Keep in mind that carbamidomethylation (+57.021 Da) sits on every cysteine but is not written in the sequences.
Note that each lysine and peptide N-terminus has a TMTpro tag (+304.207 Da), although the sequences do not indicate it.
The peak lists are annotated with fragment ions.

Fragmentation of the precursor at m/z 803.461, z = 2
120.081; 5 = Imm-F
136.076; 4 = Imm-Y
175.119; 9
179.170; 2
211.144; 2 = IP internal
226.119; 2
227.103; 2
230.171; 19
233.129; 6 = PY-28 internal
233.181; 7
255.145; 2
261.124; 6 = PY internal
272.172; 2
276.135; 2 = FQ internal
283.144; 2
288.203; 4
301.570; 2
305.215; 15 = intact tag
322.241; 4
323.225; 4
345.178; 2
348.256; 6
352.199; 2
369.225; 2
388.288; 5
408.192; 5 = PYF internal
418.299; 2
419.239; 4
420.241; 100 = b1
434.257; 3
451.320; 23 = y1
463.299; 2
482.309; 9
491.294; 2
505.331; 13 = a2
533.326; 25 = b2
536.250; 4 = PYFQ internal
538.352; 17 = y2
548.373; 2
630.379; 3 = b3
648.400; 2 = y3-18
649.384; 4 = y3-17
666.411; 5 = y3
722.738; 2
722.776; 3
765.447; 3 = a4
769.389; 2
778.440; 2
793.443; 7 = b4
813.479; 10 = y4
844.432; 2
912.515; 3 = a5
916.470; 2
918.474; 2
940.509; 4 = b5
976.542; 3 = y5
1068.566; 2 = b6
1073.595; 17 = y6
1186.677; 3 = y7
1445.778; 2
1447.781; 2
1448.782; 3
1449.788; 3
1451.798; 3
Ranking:
1) DIPYFQSK [0.99]
Mods: only the fixed ones | Formula: C63[13C]14H118N12[15N]4O20 | Monoisotopic mass: 1604.9059 Da | Matched intensity: 70% | Cleavages seen: 7 of 7 | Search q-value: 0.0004 | Precursor neutral mass: 1604.907 Da | Stretches of unproven order: none

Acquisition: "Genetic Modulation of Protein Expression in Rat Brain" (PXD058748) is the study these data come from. Derived from Rattus norvegicus. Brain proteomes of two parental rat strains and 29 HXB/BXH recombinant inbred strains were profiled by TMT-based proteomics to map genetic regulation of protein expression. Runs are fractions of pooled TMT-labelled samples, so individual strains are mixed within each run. Proteolysis: trypsin. How were the spectra acquired? On Orbitrap Fusion, using HCD.